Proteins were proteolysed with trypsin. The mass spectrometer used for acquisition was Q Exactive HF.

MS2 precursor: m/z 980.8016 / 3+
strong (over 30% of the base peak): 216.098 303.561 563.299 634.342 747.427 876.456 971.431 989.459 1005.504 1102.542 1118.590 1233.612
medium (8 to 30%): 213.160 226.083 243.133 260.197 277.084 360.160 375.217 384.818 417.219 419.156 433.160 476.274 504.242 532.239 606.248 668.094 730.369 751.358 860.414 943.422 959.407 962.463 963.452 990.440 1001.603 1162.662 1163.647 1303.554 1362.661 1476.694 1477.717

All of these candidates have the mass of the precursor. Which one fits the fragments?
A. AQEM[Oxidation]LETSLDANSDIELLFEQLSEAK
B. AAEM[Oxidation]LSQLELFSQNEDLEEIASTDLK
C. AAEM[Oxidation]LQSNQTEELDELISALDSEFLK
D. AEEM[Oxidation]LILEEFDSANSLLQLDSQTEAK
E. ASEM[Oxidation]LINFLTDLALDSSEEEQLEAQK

B
How many b and y ions does each candidate match? 0 for A, 17 for B, 3 for C, 1 for D and 0 for E.

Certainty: confident
What each peak is: internal SQ (216.098) | internal LE (243.133) | y2 (260.197) | internal EM[Oxidation] (277.084) | y3 (375.217) | b4 (419.156) | y4 (476.274) | a5 (504.242) | b5 (532.239) | y5 (563.299) | y6 (634.342) | y7 (747.427) | b8 (860.414) | y8 (876.456) | b9-H2O (971.431) | b9 (989.459) | y9 (1005.504) | b10 (1102.542) | y10 (1118.590) | y11 (1233.612) | y12 (1362.661) | y13 (1476.694)